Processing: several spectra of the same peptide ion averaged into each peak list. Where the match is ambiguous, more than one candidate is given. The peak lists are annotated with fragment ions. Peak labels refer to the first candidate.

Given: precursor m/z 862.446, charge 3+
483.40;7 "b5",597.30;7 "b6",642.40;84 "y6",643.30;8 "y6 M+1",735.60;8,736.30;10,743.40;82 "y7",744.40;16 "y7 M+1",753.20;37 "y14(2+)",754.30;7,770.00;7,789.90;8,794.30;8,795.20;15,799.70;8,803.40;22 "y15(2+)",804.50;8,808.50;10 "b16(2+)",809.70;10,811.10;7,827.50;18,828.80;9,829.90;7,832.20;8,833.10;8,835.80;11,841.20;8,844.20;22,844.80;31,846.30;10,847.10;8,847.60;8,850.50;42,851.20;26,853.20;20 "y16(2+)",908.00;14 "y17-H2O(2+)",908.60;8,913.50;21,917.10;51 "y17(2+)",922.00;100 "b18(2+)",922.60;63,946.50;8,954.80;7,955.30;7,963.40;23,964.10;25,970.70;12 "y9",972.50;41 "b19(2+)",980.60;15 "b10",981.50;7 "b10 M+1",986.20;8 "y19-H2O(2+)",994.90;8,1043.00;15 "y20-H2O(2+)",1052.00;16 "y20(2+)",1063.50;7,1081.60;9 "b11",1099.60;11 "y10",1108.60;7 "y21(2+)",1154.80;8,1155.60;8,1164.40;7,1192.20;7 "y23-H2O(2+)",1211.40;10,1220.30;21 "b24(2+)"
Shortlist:
1. AIANINGVQVTNM(+15.99)GSENLTPADVLK (prob. 90%)
Modifications: oxidation on M13
Formula: C109H185N31O39S
Monoisotopic mass: 2584.3167 Da
Explained intensity: 55%
Cleavages seen: 12 of 24
Residues whose order the peaks leave open: A1-N4, G7-V8, N12-S15, N17-L18, P20-L24

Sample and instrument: The analysed material came from Schizosaccharomyces pombe. Frag. method: CID. Fragment tolerance: 0.5 m/z.